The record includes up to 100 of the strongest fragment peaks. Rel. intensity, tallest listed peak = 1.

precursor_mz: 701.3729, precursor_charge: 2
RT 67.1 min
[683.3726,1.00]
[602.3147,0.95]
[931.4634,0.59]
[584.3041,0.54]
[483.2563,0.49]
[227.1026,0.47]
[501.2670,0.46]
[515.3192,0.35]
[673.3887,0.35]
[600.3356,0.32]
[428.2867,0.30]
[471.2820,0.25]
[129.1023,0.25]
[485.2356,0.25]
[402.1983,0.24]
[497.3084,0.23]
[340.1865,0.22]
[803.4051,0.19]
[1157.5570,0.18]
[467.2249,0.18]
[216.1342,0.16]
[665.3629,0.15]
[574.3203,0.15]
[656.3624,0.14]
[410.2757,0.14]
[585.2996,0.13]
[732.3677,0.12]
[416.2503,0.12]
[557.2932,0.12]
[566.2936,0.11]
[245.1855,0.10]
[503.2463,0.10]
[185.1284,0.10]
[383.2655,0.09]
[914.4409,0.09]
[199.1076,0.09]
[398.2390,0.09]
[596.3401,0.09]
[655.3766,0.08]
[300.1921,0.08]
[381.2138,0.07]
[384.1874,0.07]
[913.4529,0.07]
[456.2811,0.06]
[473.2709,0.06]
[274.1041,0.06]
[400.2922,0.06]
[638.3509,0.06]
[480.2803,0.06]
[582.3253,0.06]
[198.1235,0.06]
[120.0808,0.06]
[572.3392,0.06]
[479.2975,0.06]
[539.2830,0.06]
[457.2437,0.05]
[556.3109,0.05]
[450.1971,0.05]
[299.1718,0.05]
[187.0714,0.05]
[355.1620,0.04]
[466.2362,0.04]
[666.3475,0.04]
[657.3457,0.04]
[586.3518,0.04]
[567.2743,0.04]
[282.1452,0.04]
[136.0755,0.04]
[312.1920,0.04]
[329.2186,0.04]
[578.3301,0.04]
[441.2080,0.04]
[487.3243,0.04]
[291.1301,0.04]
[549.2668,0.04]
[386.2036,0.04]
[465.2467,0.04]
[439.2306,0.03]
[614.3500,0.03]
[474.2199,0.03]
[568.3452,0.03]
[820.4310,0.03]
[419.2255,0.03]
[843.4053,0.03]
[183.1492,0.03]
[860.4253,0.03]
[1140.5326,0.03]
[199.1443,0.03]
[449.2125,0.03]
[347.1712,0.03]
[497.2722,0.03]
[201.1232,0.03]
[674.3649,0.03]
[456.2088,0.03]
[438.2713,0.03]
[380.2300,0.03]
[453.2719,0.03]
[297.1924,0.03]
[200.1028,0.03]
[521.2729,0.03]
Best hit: AGEKAQFAQPEIL
Confidence: 0.99
Next best: -
Bonds covered: 7 of 12; From protein: Enoyl-CoA hydratase, mitochondrial (ECHS1, P30084); Organism: Homo sapiens; Residues whose order the peaks leave open: A1-K4, P10-E11
Interpreted peaks: {"b(9)": 931.4634, "y(4)": 471.2820, "b(8)": 803.4051, "b(11)": 1157.5570, "b(6)": 585.2996, "b(7)": 732.3677, "y(2)": 245.1855, "b(9)-17": 914.4409, "b(9)-18": 913.4529, "imm F": 120.0808, "b(5)": 457.2437, "b(9)(2+)": 466.2362, "y(12)-17(2+)": 657.3457, "b(4)": 386.2036, "b(5)-18": 439.2306, "b(11)-17": 1140.5326, "y(4)-18": 453.2719}

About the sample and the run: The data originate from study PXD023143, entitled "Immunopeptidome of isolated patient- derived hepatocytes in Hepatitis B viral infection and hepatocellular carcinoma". The sample was obtained from Homo sapiens. Conditions of this sample: extract: HLA-I bound peptides (immunoprecipitation). No protease was used to prepare these peptides. The spectra come from Orbitrap Fusion Lumos, and fragmentation was by HCD.